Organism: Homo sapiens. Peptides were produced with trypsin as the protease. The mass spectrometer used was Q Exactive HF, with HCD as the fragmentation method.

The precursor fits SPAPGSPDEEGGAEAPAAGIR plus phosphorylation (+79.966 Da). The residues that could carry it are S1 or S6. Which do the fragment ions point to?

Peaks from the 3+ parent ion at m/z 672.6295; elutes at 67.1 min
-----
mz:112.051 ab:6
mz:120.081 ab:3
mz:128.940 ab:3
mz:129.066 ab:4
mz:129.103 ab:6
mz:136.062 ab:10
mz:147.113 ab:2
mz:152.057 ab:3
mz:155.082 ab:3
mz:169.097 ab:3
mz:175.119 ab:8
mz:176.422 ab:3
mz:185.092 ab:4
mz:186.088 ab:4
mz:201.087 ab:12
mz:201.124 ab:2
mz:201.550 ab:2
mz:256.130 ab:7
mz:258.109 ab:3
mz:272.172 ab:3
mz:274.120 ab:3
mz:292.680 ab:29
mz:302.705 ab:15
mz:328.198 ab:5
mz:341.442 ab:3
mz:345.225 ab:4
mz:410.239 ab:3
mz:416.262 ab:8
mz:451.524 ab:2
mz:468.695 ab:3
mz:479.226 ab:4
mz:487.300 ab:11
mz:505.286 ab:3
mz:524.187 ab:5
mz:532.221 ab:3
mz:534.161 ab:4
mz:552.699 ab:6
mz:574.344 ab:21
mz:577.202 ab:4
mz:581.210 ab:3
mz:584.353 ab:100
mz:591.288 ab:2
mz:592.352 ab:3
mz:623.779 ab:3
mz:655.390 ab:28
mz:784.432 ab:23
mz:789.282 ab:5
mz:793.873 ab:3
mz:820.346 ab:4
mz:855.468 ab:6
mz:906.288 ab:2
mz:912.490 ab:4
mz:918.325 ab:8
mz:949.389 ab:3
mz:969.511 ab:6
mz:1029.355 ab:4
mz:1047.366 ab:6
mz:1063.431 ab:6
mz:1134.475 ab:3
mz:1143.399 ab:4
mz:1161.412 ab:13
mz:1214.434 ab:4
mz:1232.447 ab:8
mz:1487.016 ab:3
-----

S6, not S1, is consistent with b2 at 185.092 and b3 at 256.130. Site: S6. Peptide: SPAPGS(ph)PDEEGGAEAPAAGIR.

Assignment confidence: 0.98
Fragment assignments:
y6 584.35
y6^2+ 292.68
y7 655.39
y8 784.43
b12 1161.41
AE internal 201.09
y5 487.30
y1 175.12
b9 918.33
b13 1232.45
y4 416.26
b3 256.13
y11 969.51
b10 1047.37
b12-98 1063.43
y9 855.47
y7^2+ 328.20
b8 789.28
GGA internal 186.09
PGS(ph)PD internal 534.16
b6-98 479.23
b12-18 1143.40
b6 577.20
GA internal 129.07
y10 912.49
b9-98 820.35
b2 185.09
b10-18 1029.36
b13-18 1214.43
y3 345.23
PG internal 155.08
b13-98 1134.48
GAE internal 258.11
b10-98 949.39
PAAGI internal 410.24
PA internal 169.10